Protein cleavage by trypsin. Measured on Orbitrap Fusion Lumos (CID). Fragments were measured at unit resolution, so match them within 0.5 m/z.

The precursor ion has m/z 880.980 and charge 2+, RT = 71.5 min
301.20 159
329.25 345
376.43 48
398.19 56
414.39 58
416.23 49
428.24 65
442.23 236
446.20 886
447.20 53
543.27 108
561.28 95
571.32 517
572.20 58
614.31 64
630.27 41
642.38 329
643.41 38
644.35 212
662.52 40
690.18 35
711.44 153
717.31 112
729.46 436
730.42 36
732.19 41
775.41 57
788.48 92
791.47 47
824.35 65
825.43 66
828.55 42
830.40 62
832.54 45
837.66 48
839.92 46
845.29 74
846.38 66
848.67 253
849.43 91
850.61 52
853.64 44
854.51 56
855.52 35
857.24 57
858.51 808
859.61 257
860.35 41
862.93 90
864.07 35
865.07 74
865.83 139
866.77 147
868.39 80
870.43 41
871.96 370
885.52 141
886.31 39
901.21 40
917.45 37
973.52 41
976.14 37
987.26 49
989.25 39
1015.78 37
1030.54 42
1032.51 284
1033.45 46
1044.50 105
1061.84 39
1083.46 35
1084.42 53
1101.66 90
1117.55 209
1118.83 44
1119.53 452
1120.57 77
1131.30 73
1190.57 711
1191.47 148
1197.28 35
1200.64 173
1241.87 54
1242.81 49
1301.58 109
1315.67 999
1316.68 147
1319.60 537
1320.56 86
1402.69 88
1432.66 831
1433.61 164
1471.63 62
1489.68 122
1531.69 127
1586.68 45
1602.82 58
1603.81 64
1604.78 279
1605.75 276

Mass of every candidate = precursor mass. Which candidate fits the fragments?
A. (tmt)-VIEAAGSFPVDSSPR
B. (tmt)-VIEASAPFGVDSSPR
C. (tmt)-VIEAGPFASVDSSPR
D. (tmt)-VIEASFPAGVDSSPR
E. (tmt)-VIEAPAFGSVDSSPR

D
Matched b and y ions per candidate: 18 for A, 21 for B, 17 for C, 23 for D and 17 for E.

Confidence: 99%
Peak labels:
  301.20 a_1
  329.25 b_1
  414.39 a_2
  428.24 y_4-H2O
  442.23 b_2
  446.20 y_4
  447.20 y_4 13C
  543.27 a_3 or y_5-H2O
  561.28 y_5
  571.32 b_3
  572.20 b_3 13C
  614.31 a_4
  642.38 b_4
  643.41 b_4 13C
  711.44 b_5-H2O
  717.31 y_7
  729.46 b_5
  730.42 b_5 13C
  788.48 y_8
  858.51 b_6-H2O
  859.61 b_6-H2O 13C
  868.39 y_9-NH3
  871.96 prec-H2O++
  885.52 y_9
  973.52 b_7
  1032.51 y_10
  1033.45 y_10 13C
  1044.50 b_8
  1101.66 b_9
  1119.53 y_11
  1120.57 y_11 13C
  1190.57 y_12
  1191.47 y_12 13C
  1200.64 b_10
  1301.58 y_13-H2O
  1315.67 b_11
  1316.68 b_11 13C
  1319.60 y_13
  1320.56 y_13 13C
  1402.69 b_12
  1432.66 y_14
  1433.61 y_14 13C
  1489.68 b_13
  1586.68 b_14